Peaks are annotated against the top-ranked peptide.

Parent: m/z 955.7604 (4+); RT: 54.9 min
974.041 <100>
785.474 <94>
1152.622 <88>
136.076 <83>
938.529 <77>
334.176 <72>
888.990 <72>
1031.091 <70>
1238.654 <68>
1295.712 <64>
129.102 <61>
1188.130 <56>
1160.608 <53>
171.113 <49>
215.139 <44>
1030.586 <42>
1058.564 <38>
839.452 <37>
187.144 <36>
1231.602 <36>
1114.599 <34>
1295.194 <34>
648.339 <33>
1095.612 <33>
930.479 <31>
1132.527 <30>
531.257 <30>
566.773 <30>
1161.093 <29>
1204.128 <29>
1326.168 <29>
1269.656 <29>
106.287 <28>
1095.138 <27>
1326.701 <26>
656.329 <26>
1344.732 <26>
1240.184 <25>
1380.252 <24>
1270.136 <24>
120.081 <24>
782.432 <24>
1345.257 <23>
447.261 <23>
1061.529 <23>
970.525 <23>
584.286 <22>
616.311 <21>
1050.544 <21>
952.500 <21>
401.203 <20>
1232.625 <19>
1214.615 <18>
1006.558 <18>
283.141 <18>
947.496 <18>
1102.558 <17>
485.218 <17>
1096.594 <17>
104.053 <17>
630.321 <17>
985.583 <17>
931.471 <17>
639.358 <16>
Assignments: [(785.474, "y6"), (985.583, "y8 +SI"), (782.432, "y14++"), (839.452, "y15++ +N"), (888.990, "y16++ +V"), (938.529, "y17++ +V"), (974.041, "y18++ +A"), (1030.586, "y19++ +L"), (1152.622, "y21++ +DE"), (1188.130, "y22++ +A"), (1238.654, "y23++ +T"), (1295.194, "y24++ +L"), (1344.732, "y25++ +V"), (1380.252, "y26++ +A"), (171.113, "b2 +VA"), (334.176, "b3 +Y"), (447.261, "b4 +I"), (648.339, "b6 +SN"), (930.479, "b9 +PAN"), (1061.529, "b10 +M"), (1132.527, "b11 +A"), (1231.602, "b12 +V"), (129.102, "y1-H2O"), (1096.594, "y9-H2O"), (630.321, "b6-H2O"), (1326.701, "b13-H2O"), (187.144, "int(LT-CO)"), (215.139, "int(LT)"), (283.141, "int(NPA)"), (401.203, "int(LTAD)"), (485.218, "int(PANMA)"), (584.286, "int(PANMAV)"), (639.358, "int(PWLNK)"), (104.053, "imm M"), (136.076, "imm Y"), (1031.091, "y19++ 13C")]
Proposed peptide: VAYISNPANMAVLTADELAVVNGAAHIESIPWLNKK
Match confidence: high
Runners-up: n/a
Chemical formula: C172H275N45O51S | Precursor mass error: +2.5 ppm | Intensity explained: 66% | Cleavages seen: 19 of 35 | Protein's organism: Akkermansia muciniphila

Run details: Taxon: Akkermansia muciniphila ATCC BAA-835. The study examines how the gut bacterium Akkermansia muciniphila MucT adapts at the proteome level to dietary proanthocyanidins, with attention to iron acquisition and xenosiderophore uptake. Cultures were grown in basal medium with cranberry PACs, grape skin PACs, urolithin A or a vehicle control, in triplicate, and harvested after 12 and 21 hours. The protease used was trypsin. MS2 spectra: HCD, acquired on Orbitrap Exploris 480.